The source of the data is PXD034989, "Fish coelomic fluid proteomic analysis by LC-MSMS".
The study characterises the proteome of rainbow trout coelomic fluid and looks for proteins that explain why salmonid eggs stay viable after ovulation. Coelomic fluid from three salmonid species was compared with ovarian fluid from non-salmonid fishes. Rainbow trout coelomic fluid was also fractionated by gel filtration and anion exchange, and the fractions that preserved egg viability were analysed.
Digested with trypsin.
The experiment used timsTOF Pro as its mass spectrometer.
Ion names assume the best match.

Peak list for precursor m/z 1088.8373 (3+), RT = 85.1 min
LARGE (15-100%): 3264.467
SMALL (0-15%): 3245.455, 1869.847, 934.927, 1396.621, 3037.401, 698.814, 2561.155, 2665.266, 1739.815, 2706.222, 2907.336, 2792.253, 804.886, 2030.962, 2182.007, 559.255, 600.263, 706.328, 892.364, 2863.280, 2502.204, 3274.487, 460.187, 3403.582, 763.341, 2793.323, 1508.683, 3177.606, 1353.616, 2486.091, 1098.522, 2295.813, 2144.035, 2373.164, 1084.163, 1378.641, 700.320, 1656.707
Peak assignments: 1396.621 [y12]; 698.814 [y12++]; 763.341 [y13++ +E]; 1656.707 [y14 +M]; 2706.222 [y23]; 1353.616 [y23++]; 460.187 [b4]; 559.255 [b5 +V]; 706.328 [b6 +F]; 804.886 [b14++]; 1739.815 [b15 +M]; 934.927 [b16++ +E]; 3264.467 [parent]
Ranked matches:
1) DVMNVFPHISHTVMMEPDSMGQFEVVC[Carbamidomethyl]K 0.90
Modifications: carbamidomethylation on C27
Formula: C141H218N36O43S5
Bond coverage: 6 of 27
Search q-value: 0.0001
Observed mass: 3263.490 Da
Order not fixed by the main ion series: D1-N4, P7-M14, P17-K28